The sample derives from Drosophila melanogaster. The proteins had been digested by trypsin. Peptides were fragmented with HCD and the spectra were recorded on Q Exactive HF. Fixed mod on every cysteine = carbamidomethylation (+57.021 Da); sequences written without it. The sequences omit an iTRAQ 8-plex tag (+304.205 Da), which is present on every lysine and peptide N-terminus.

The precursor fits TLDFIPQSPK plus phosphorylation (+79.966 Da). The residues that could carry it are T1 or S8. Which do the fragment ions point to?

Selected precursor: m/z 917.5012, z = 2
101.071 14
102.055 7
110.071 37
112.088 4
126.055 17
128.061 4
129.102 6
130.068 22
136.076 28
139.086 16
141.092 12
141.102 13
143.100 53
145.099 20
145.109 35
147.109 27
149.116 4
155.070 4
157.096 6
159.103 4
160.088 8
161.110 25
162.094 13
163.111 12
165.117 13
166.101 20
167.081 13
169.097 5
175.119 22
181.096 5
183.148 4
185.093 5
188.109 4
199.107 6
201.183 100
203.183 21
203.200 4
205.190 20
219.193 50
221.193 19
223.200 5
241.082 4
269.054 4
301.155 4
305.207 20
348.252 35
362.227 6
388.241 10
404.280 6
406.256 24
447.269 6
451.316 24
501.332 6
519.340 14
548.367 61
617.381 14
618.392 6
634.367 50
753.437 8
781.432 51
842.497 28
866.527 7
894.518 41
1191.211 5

b3+ at 634.367, b4+ at 781.432 and b5+ at 894.518 will fit S8 but will not fit T1. So it is S8: TLDFIPQS[Phospho]PK.

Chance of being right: 99%
Annotated peaks: 101.071 imm(Q), 406.256 b1+, 451.316 y1+, 501.332 b2-H2O+, 519.340 b2+, 548.367 y2+, 617.381 y3-H3PO4+, 634.367 b3+, 753.437 a4+, 781.432 b4+, 842.497 y5-H3PO4+, 866.527 a5+, 894.518 b5+